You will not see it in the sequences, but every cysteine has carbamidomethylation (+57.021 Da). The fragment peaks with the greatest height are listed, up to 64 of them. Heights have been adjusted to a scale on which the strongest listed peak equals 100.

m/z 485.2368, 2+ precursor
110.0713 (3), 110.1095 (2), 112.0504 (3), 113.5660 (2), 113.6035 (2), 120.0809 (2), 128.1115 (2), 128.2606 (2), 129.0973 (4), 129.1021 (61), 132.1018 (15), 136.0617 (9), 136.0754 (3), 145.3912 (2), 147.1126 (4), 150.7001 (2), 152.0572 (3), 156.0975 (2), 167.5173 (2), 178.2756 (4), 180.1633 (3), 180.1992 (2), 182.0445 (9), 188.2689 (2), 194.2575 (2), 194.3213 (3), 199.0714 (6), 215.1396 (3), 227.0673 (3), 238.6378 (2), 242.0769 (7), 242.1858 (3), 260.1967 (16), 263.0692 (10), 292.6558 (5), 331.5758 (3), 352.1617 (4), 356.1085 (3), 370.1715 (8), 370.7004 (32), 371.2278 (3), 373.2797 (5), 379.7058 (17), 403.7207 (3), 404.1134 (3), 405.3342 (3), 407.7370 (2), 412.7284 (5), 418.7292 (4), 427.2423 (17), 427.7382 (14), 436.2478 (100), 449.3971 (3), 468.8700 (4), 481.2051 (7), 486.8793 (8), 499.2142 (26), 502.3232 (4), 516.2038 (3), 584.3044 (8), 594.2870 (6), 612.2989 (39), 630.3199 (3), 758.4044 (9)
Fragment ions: no assignments
Interpretation: not identified
Observed mass: 968.459 Da

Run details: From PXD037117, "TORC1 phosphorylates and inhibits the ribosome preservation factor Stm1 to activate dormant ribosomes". Species listed for the study: Saccharomyces cerevisiae and Homo sapiens. Recorded for this sample: extract: phosphopeptides (Fe(III)-IMAC enrichment). What were the spectra measured on? Orbitrap Fusion Lumos.